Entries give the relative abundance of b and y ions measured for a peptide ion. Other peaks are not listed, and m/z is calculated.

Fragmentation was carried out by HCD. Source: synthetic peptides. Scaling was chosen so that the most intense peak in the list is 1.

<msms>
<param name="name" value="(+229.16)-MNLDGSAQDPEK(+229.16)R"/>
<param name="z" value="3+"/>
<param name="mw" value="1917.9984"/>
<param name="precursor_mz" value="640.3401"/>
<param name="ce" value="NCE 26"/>
<x>175.119 266.692 361.211 379.740 608.828 666.341 703.365 758.472 779.905 847.418 872.951 918.455 1161.541 1387.636</x>
<intensity>0.02 0.10 0.02 1.00 0.18 0.01 0.09 0.01 0.03 0.01 0.02 0.01 0.26 0.01</intensity>
<annotation>"y1" "y2^2" "b1" "y4^2" "y9^2" "y10^2" "b4" "y4" "y12^2" "b6" "b12^2" "b7" "b9" "b11"</annotation>
</msms>

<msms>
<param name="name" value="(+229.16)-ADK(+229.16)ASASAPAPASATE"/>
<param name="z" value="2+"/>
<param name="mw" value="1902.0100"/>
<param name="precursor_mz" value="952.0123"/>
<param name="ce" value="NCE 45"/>
<x>148.060 249.108 301.207 320.145 407.177 416.234 575.267 580.837 629.364 664.882 713.409 748.927 773.492 844.529 931.561 1002.598 1089.630 1160.668 1257.720 1328.757</x>
<intensity>0.25 0.51 0.18 0.02 0.02 0.79 0.11 1.00 0.26 0.28 0.02 0.02 0.30 0.21 0.26 0.23 0.34 0.18 0.03 0.02</intensity>
<annotation>"y1" "y2" "b1" "y3" "y4" "b2" "y6" "b8^2" "b9^2" "b10^2" "b11^2" "b12^2" "b3" "b4" "b5" "b6" "b7" "b8" "b9" "b10"</annotation>
</msms>

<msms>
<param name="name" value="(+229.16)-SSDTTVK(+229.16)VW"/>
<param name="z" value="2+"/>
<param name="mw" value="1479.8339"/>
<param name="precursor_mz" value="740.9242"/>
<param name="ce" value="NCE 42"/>
<x>205.097 304.166 317.202 404.234 519.261 589.345 620.309 638.879 661.423 721.357 760.492 820.425 962.587 1077.614 1164.646</x>
<intensity>0.03 0.01 0.23 0.11 1.00 0.34 0.36 0.06 0.28 0.71 0.09 0.39 0.10 0.02 0.02</intensity>
<annotation>"y1" "y2" "b1" "b2" "b3" "b7^2" "b4" "b8^2" "y3" "b5" "y4" "b6" "y6" "y7" "y8"</annotation>
</msms>

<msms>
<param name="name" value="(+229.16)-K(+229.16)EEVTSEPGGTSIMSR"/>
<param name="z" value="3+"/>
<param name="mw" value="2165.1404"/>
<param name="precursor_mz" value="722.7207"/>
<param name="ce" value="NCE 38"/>
<x>175.119 262.151 294.218 358.739 393.191 423.260 453.229 472.794 506.276 523.318 566.834 587.428 593.308 631.356 679.882 694.355 708.393 736.904 751.377 787.427 808.398 830.943 845.513 905.451 944.582 996.522 1034.494 1045.629 1121.526 1222.573 1261.704 1321.642</x>
<intensity>0.24 0.08 0.05 0.23 0.05 0.85 0.21 0.31 0.06 0.36 0.36 0.05 0.12 0.70 0.07 0.06 0.13 0.06 0.13 0.07 0.32 0.05 0.10 1.00 0.05 0.06 0.06 0.03 0.11 0.08 0.07 0.03</intensity>
<annotation>"y1" "y2" "b1^2" "b2^2" "y3" "b3^2" "y9^2" "b4^2" "y4" "b5^2" "b6^2" "b1" "y5" "b7^2" "b8^2" "y6" "b9^2" "b10^2" "y7" "b11^2" "y8" "b12^2" "b3" "y9" "b4" "b15^2" "y10" "b5" "y11" "y12" "b7" "y13"</annotation>
</msms>

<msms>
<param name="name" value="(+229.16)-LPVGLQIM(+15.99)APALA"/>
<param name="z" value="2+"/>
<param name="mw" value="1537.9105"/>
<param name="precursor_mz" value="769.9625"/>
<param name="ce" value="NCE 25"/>
<x>203.139 274.176 371.229 442.266 589.301 596.397 702.385 709.481 830.444 837.540 943.528 950.624 1097.659 1168.696 1336.786</x>
<intensity>0.11 0.02 1.00 0.23 0.07 0.27 0.04 0.26 0.02 0.51 0.01 0.38 0.35 0.80 0.02</intensity>
<annotation>"y2" "y3" "y4" "y5" "y6" "b4" "y7" "b5" "y8" "b6" "y9" "b7" "b8" "b9" "b11"</annotation>
</msms>